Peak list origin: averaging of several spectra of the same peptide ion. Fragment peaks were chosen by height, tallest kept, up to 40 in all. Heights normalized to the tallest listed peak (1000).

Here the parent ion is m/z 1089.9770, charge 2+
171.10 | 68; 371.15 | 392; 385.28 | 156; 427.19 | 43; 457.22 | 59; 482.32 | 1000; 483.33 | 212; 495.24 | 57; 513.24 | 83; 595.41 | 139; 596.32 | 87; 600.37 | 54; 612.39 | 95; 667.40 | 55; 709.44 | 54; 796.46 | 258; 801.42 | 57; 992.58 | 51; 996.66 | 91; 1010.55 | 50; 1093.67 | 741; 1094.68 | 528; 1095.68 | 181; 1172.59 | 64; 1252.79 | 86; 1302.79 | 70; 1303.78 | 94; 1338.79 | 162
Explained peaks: {"385.28": "y3", "482.32": "y4", "595.41": "y5", "709.44": "y6", "796.46": "y7", "996.66": "y9", "1093.67": "y10", "1338.79": "y13", "1172.59": "b12-H3PO4", "483.33": "y4 M+1", "1094.68": "y10 M+1"}
Putative peptide: NS[Phospho]S[Phospho]FGSTSSAPSLSNLPPIR
Certainty: outside chance
Other possibilities: NS[Phospho]SFGS[Phospho]TSSAPSLSNLPPIR (outside chance); NSS[Phospho]FGS[Phospho]TSSAPSLSNLPPIR (outside chance); NS[Phospho]SFGST[Phospho]SSAPSLSNLPPIR (outside chance)
These differ only in where the modification sits.

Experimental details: In terms of species, the sample is from Zea mays. Acquired with HCD fragmentation. Low-resolution MS/MS; allow 0.5 m/z on fragment masses.